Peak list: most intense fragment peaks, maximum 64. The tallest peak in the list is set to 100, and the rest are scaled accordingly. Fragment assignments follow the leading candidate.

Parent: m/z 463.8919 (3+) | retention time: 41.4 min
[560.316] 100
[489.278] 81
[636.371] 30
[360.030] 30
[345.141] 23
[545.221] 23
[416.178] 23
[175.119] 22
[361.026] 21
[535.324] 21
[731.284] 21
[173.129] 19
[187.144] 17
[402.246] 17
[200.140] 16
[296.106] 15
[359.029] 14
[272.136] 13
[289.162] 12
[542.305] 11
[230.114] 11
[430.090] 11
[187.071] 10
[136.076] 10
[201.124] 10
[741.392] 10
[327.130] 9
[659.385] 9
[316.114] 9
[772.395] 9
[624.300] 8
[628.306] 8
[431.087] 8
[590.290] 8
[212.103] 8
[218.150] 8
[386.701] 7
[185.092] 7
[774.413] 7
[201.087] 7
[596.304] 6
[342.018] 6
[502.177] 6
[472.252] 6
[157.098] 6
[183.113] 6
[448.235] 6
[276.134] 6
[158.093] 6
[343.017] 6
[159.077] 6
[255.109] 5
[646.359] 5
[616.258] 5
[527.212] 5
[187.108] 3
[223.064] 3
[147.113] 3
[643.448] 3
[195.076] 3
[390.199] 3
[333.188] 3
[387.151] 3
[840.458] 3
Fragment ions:
mz,ion
175.119,y1 +R
289.162,y2 +N
402.246,y3 +L
489.278,y4 +S
560.316,y5 +A
659.385,y6 +V
774.413,y7 +D
230.114,b2 +(cam)-AT
345.141,b3 +D
416.178,b4 +A
545.221,b5 +E
616.258,b6 +A
731.284,b7 +D
158.093,y1-NH3
272.136,y2-NH3
472.252,y4-NH3
542.305,y5-H2O
212.103,b2-H2O
327.130,b3-H2O
527.212,b5-H2O
159.077,AS internal
173.129,SL-CO internal
183.113,SL-H2O internal
187.071,DA internal
201.087,AE internal
201.124,SL internal
316.114,DAE internal
387.151,DAEA internal
Sequences that fit:
#1 (cam)-ATDAEADVASLNR (75%)
Precursor neutral mass: 1388.654 Da

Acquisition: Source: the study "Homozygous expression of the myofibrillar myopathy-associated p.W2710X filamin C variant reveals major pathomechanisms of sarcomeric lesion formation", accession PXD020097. Sample: Mus musculus. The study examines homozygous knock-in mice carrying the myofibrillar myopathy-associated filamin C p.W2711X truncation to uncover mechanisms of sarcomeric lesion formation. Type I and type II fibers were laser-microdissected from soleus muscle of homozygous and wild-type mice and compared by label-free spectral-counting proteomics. Sample conditions: material: soleus muscle fiber sarcoplasm, laser-microdissected; extract: tryptic digest. The protease used was trypsin. Spectrometer: Q Exactive.